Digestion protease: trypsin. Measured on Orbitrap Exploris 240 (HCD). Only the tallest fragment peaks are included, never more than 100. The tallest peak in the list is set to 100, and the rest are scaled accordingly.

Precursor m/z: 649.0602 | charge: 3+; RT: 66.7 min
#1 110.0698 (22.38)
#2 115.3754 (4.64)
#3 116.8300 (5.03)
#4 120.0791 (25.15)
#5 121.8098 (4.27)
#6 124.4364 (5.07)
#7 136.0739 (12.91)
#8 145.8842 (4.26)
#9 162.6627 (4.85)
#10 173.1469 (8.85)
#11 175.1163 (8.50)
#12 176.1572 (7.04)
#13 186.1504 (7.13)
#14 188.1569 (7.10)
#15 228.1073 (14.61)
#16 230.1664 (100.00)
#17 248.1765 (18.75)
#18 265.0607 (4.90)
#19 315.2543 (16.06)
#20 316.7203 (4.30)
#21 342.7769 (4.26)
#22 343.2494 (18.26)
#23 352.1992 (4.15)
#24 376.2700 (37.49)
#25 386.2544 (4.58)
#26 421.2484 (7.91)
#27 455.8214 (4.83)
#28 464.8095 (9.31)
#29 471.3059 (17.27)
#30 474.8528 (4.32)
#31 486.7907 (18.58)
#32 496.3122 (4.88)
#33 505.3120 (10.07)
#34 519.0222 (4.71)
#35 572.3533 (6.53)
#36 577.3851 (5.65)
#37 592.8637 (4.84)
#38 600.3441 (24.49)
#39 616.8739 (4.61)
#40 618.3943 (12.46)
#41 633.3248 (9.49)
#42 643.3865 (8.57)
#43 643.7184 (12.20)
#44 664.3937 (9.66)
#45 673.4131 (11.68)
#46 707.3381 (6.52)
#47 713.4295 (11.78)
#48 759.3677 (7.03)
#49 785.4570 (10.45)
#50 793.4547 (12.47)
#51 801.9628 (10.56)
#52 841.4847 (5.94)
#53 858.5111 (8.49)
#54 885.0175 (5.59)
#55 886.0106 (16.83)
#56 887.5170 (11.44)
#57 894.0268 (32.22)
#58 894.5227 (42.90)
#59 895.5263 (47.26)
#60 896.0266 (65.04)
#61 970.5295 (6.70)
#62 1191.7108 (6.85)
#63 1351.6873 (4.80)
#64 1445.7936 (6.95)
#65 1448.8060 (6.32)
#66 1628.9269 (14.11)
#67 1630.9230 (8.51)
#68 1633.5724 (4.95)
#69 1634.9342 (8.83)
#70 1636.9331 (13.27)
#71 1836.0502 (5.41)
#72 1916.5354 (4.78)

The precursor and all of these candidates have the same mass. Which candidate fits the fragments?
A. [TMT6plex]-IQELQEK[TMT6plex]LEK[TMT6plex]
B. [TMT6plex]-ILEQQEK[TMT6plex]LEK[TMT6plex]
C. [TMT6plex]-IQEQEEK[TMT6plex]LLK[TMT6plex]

Option A. Count of matched b and y ions: 14 for A, 11 for B and 7 for C.

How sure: 99%
Ion assignments:
y1: 376.2700
y2: 505.3120
y3: 618.3943
y6^2+: 616.8739
y7^2+: 673.4131
y9^2+: 801.9628
b1: 343.2494
b2: 471.3059
b3: 600.3441
b4: 713.4295
b5: 841.4847
b6: 970.5295
b7^2+: 664.3937
b9^2+: 785.4570
y9-NH3^2+: 793.4547
a1: 315.2543
a3: 572.3533
prec-NH3^3+: 643.3865
cleaved tag: 230.1664
prec-NH3^3+ M+1: 643.7184